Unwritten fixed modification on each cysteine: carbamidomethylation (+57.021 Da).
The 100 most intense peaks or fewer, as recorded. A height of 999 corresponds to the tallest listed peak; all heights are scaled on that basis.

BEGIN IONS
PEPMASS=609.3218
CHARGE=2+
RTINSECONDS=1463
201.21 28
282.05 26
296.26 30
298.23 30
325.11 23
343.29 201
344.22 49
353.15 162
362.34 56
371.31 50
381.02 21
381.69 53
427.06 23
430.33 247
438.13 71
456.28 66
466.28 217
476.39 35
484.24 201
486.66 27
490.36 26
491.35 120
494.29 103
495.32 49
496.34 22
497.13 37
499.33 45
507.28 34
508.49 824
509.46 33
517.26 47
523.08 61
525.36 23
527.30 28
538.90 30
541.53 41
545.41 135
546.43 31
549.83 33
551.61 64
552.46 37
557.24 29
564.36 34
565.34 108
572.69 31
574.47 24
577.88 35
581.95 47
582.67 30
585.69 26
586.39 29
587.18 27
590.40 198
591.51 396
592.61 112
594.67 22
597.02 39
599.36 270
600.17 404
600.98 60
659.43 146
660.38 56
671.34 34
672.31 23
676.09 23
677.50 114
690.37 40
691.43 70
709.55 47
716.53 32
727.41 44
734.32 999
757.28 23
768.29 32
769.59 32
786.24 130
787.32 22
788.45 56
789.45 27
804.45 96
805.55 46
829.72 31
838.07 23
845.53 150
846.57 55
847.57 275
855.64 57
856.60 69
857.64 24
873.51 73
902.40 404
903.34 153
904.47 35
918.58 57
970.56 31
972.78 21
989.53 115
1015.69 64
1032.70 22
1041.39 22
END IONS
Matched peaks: 362.34 -> y3, 491.35 -> y4, 590.40 -> y5, 677.50 -> y6, 734.32 -> y7, 847.57 -> y8, 918.58 -> y9, 989.53 -> y10, 371.31 -> b4, 484.24 -> b5, 727.41 -> b8, 856.60 -> b9, 970.56 -> b10, 659.43 -> y6-H2O, 353.15 -> b4-H2O, 466.28 -> b5-H2O, 709.55 -> b8-H2O, 201.21 -> a2, 343.29 -> a4, 600.17 -> parent-H2O(2+), 857.64 -> b9 iso1
Shortlist:
* EVAAIGSVENTK (very strong)
Matched intensity: 39%
Cleavages seen: 9 of 11
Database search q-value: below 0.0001
Observed mass: 1216.629 Da
Order not shown by the fragments: E1-V2, T11-K12

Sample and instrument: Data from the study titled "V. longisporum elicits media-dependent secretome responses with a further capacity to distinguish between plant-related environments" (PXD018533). Sample organism: Verticillium longisporum. The sample: strain: Vl43; material: culture supernatant (exoproteome); medium: simulated xylem medium; time: 4 days in test medium after 4 days pre-culture. Enzymatic digestion was performed using trypsin. Recorded with CID fragmentation (instrument: LTQ Orbitrap Velos). MS2 resolution: low (0.5 m/z tolerance).